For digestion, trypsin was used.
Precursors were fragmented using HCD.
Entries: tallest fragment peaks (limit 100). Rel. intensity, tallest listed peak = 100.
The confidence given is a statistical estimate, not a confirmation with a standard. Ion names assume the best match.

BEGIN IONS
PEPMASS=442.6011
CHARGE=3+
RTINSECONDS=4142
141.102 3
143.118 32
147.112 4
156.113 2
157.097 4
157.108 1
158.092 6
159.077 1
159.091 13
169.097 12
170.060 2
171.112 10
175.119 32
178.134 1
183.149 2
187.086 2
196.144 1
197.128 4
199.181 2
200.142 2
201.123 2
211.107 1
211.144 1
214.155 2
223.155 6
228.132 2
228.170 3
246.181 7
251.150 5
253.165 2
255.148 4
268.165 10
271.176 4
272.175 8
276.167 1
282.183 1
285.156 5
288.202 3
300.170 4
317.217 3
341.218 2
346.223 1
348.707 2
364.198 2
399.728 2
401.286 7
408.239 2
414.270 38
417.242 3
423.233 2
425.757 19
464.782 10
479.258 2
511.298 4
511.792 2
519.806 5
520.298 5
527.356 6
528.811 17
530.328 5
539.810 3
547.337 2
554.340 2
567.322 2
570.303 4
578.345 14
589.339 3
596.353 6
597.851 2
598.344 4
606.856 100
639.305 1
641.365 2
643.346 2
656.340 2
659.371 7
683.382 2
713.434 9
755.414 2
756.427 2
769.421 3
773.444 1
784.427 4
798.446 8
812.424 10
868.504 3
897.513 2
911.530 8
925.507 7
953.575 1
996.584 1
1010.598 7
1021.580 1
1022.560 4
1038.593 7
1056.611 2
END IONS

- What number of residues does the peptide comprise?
  Its length is 11 residues.

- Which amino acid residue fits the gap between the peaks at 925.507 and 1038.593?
  The gap is 113.086, which matches leucine or isoleucine (L/I), residue mass 113.084.

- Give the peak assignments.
  y1+ +R = 175.119, y2+ +L = 288.202, y3+ +L = 401.286, y4+ +E = 530.328, y5+ +E = 659.371, y6++ +R = 408.239, y7++ +I = 464.782, y8+ +Q = 1056.611, y8++ = 528.811, y9++ +V = 578.345, y10++ +G = 606.856, b2+ +LG = 171.112, b8+ = 925.507, b9+ +L = 1038.593, y1-H2O+ = 157.108, y1-NH3+ = 158.092, y2-NH3+ = 271.176, y5-H2O+ = 641.365, y6-NH3+ = 798.446, y6-NH3++ = 399.728, y7-NH3+ = 911.530, y8-NH3++ = 520.298, y10-H2O++ = 597.851, y10-NH3++ = 598.344, a2+ = 143.118, a8+ = 897.513, a9+ = 1010.598, int(GV) = 157.097, int(VQ) = 228.132, int(GVQ) = 285.156, int(VQI) = 341.218

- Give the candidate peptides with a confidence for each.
  LGVQIREELLR, secure, 99%

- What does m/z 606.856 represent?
  m/z 606.856, ion y10++, the last 10 residues (GVQIREELLR), charge 2+.